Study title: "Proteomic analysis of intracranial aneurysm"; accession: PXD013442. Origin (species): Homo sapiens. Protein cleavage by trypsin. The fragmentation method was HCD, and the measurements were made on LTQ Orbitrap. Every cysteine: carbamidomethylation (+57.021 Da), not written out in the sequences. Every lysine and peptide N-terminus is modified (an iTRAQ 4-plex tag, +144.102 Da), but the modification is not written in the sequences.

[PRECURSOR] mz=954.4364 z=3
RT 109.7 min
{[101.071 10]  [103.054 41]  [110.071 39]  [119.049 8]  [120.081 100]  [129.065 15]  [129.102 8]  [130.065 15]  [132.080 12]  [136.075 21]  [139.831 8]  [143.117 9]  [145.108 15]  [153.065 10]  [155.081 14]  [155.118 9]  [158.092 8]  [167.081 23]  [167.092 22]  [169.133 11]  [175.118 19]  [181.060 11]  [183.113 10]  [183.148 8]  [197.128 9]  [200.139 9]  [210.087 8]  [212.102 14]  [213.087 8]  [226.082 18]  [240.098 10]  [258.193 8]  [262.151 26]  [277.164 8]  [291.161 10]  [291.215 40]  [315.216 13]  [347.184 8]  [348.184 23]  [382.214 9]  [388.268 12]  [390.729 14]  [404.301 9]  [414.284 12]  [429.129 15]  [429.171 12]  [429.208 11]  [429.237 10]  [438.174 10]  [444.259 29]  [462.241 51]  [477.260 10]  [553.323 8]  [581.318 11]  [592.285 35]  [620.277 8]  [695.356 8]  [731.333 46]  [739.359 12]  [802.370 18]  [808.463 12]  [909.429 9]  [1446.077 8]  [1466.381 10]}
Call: FGQDFSTFLEAGVEMAGQAPSQEDR (strong, 90%)
Modifications: only the fixed ones
Elemental formula: C121[13C]3H185N32[15N]O43S
Source protein: Talin-1 (TLN1, Q9Y490)
Protein's organism: Homo sapiens
Assigned peaks:
- 120.081: Imm-F
- 731.333: y_6
- 592.285: b_4
- 175.118: y_1
- 802.370: y_7
- 145.108: cleaved tag
- 739.359: b_5
- 477.260: b_3
- 101.071: Imm-Q
- 909.429: b_7-H2O
- 158.092: y_1-NH3